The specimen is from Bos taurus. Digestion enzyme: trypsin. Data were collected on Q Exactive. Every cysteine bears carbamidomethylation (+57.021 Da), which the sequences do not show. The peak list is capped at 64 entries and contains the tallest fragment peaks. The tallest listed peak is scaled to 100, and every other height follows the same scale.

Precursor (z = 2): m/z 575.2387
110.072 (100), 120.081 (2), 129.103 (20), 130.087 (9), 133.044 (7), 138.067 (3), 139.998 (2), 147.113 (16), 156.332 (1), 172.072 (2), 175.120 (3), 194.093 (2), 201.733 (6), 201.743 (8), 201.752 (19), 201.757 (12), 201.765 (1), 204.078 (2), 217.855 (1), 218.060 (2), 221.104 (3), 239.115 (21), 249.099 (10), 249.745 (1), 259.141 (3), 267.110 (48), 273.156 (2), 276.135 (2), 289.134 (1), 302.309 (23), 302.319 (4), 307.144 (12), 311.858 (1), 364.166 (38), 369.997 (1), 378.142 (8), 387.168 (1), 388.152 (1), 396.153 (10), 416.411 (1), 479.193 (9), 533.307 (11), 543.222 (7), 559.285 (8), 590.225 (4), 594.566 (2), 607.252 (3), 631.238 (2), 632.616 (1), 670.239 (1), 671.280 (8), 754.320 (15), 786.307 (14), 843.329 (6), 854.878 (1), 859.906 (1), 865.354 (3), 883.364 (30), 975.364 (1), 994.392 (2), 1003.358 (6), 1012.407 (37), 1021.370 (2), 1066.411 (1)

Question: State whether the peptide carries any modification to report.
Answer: No.

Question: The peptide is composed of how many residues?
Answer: Residue count: 9.

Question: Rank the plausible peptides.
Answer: HEEFQDGCK
Confidence: firm

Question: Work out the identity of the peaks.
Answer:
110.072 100 imm. H
120.081 2 imm. F
129.103 20 y1-H2O+
130.087 9 y1-NH3+
133.044 7 imm. C(cam)
138.067 3 unassigned
139.998 2 unassigned
147.113 16 y1+
156.332 1 unassigned
172.072 2 unassigned
175.120 3 unassigned
194.093 2 unassigned
201.733 6 unassigned
201.743 8 unassigned
201.752 19 unassigned
201.757 12 unassigned
201.765 1 unassigned
204.078 2 unassigned
217.855 1 unassigned
218.060 2 internal-GC
221.104 3 unassigned
239.115 21 a2+
249.099 10 b2-H2O+
249.745 1 unassigned
259.141 3 unassigned
267.110 48 b2+
273.156 2 unassigned
276.135 2 internal-FQ
289.134 1 y2-H2O+
302.309 23 unassigned
302.319 4 unassigned
307.144 12 y2+
311.858 1 unassigned
364.166 38 y3+
369.997 1 unassigned
378.142 8 b3-H2O+
387.168 1 unassigned
388.152 1 unassigned
396.153 10 b3+
416.411 1 unassigned
479.193 9 y4+
533.307 11 unassigned
543.222 7 b4+
559.285 8 unassigned
590.225 4 y5-NH3+
594.566 2 unassigned
607.252 3 y5+
631.238 2 unassigned
632.616 1 unassigned
670.239 1 unassigned
671.280 8 b5+
754.320 15 y6+
786.307 14 b6+
843.329 6 b7+
854.878 1 unassigned
859.906 1 unassigned
865.354 3 y7-H2O+
883.364 30 y7+
975.364 1 a8+
994.392 2 y8-H2O+
1003.358 6 b8+
1012.407 37 y8+
1021.370 2 unassigned
1066.411 1 unassigned

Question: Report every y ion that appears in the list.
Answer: y1, y2, y3, y4, y5, y6, y7 and y8.

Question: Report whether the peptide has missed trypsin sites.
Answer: There are none.